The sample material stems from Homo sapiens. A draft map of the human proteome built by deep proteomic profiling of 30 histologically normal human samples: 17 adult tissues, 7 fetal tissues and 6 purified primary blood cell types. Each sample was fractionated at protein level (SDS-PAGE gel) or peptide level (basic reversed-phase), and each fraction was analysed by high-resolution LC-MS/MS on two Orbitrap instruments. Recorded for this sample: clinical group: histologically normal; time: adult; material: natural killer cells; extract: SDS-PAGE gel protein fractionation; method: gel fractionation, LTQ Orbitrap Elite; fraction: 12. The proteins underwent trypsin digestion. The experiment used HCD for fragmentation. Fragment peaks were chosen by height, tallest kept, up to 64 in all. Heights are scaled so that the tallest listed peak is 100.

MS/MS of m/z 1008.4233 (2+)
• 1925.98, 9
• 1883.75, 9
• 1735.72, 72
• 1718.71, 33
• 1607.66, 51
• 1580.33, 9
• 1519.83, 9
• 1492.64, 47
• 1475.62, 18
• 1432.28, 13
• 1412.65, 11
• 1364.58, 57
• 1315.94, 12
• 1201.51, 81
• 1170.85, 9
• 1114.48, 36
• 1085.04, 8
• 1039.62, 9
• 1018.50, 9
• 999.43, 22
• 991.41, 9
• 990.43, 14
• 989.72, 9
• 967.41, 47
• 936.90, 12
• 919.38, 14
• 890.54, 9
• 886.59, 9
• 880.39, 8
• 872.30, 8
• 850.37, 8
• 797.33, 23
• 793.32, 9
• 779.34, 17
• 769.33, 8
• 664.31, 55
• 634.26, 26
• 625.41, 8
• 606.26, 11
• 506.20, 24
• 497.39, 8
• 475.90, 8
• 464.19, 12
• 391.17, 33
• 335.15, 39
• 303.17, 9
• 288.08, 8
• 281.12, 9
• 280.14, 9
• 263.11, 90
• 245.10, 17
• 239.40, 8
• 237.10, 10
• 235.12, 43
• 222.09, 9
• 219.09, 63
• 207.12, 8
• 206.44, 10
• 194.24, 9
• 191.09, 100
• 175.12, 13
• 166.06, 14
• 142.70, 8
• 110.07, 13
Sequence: [Acetyl]-THQDQYSFSTDTVEC[Carbamidomethyl]R
How sure: 99%
Theoretical neutral mass: 2014.8327 Da
Backbone bonds with an ion: 14 of 15
Protein: Perforin-1 (PRF1, P14222)
Protein positions: 162-177
Organism: Homo sapiens
Neutral mass: 2014.832 Da
Order not fixed by the main ion series: T12-V13
Interpreted peaks: 110.07 immonium H, 175.12 y1, 263.11 b2-H2O, 281.12 b2, 335.15 y2, 391.17 b3-H2O, 464.19 y3, 506.20 b4-H2O, 634.26 b5-H2O, 664.31 y5, 779.34 y6, 797.33 b6-H2O, 880.39 y7, 936.90 y15++, 967.41 y8, 999.43 p-H2O++, 1114.48 y9, 1201.51 y10, 1364.58 y11, 1475.62 y12-NH3, 1492.64 y12, 1607.66 y13, 1718.71 y14-NH3, 1735.72 y14